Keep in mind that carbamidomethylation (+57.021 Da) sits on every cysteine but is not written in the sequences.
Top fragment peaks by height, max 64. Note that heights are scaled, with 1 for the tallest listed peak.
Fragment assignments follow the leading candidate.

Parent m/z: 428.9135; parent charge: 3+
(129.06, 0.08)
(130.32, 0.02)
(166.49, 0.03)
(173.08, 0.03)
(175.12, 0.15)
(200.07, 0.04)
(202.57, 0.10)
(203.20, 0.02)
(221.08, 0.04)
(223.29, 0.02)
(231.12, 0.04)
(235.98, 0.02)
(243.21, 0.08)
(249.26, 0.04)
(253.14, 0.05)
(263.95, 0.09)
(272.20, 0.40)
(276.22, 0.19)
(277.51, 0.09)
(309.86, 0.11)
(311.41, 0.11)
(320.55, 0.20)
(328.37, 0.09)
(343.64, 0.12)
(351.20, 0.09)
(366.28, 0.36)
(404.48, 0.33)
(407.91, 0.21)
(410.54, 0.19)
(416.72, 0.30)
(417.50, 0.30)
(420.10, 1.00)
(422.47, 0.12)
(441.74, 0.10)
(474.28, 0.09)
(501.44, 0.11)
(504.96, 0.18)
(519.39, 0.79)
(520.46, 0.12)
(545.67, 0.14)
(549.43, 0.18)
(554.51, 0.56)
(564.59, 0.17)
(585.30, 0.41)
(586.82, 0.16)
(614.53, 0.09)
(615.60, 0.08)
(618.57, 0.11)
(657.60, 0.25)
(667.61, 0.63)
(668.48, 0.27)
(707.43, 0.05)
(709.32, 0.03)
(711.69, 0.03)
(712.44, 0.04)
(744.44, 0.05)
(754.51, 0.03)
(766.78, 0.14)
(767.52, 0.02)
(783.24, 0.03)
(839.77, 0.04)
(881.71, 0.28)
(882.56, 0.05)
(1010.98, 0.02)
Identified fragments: no ion series assigned
Candidate: none found
Neutral mass: 1283.719 Da

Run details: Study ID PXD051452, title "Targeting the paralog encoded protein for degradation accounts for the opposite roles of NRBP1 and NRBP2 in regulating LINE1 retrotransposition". Taxonomy: Homo sapiens. Recorded for this sample: strain: MCF-7; material: cells; extract: immunoprecipitate, in-gel trypsin digest. The protease here was trypsin. Low-resolution MS/MS; allow 0.5 m/z on fragment masses.